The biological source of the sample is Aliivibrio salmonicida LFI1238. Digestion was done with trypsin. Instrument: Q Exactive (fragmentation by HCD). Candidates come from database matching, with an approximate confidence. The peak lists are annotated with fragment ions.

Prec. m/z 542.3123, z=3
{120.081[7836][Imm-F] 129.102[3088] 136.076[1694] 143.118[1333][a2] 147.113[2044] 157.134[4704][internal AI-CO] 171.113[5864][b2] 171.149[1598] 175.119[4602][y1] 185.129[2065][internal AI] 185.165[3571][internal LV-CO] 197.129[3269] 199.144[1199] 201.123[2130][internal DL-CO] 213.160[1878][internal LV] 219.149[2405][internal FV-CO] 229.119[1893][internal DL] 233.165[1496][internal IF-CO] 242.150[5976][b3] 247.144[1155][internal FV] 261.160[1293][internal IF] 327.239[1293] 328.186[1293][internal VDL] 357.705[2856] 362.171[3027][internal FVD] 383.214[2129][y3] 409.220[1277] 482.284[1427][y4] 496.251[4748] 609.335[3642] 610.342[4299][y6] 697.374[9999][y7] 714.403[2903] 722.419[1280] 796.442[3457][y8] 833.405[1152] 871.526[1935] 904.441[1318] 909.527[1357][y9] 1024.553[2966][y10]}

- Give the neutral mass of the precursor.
  Result 1623.915 Da; calc: (m/z − 1.00728) × 3.

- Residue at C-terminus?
  Arginine [R].

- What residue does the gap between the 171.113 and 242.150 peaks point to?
  The residue mass of alanine (A) is 71.037, which matches the gap of 71.037.

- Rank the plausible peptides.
  LGAIFVDLVSGAVAHR
Certainty: 0.99
Could also be: none close
Another precursor seems to contribute: KLADFEEALLSYAR (3+), giving y3 = 409.220; y4 = 496.251; y5 = 609.335; y6 = 722.419; b7 = 833.405; b8 = 904.441